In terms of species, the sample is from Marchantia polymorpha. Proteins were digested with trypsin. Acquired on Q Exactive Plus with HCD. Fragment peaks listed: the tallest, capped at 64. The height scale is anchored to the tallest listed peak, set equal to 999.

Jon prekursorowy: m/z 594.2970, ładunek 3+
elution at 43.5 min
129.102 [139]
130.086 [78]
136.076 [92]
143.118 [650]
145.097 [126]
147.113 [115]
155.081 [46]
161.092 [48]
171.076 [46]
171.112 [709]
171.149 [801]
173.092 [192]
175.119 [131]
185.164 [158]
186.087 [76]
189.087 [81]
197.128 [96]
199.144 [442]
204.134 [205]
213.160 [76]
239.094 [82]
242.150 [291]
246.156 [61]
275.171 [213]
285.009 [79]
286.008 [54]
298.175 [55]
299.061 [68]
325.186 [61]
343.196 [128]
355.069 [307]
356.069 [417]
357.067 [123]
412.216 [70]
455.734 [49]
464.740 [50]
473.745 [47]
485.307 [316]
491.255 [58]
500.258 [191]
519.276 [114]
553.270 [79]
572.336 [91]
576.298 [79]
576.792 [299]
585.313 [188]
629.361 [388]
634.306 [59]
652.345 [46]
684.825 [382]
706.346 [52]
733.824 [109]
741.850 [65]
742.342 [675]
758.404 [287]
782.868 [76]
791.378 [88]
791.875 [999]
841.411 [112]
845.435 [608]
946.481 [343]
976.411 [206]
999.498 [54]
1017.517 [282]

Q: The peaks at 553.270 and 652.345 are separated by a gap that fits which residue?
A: Peak-to-peak difference 99.075; matches valine (V), residue mass 99.068.

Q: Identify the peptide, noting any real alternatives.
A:
1. VVVN[Deamidated]TDDRTQVAYGSR 99%

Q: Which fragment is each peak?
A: y1 175.119 | y5 553.270 | y6 652.345 | y9(2+) 519.276 | y10(2+) 576.792 | y11(2+) 634.306 | y12(2+) 684.825 | y13(2+) 742.342 | y14(2+) 791.875 | y15(2+) 841.411 | b2 199.144 | y13-NH3(2+) 733.824 | y14-H2O(2+) 782.868 | a2 171.149 | Imm-Y 136.076

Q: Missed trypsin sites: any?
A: The enzyme failed to cut after R8, giving a count of 1.

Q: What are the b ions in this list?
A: b2.

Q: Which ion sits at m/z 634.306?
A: Peak m/z 634.306 -> y11(2+): the last 11 residues (DDRTQVAYGSR), charge 2+.